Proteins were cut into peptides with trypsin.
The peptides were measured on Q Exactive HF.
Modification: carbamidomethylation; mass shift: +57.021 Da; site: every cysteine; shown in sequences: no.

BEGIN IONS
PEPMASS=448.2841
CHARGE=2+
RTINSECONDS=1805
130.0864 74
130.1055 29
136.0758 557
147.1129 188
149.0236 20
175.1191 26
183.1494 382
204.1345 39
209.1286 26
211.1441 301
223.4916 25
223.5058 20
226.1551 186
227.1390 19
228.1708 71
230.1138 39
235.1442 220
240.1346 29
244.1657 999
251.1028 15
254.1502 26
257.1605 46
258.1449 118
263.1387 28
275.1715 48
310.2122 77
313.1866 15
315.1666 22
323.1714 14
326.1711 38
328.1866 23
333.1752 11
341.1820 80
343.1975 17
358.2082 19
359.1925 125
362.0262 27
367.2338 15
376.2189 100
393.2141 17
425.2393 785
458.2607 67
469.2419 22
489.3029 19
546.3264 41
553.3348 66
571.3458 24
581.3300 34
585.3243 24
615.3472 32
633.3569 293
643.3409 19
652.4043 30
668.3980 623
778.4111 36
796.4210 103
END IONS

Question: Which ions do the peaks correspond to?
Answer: 147.1129 y1, 244.1657 y2, 359.1925 y3, 458.2607 y4, 571.3458 y5, 668.3980 y6, 228.1708 b2, 652.4043 b6, 130.0864 y1-NH3, 226.1551 y2-H2O, 227.1390 y2-NH3, 341.1820 y3-H2O, 553.3348 y5-H2O, 211.1441 b2-NH3, 310.2122 internal PIV, 328.1866 internal IVD, 425.2393 internal PIVD

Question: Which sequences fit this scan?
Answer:
1) VKPIVDPK (prob. 0.99)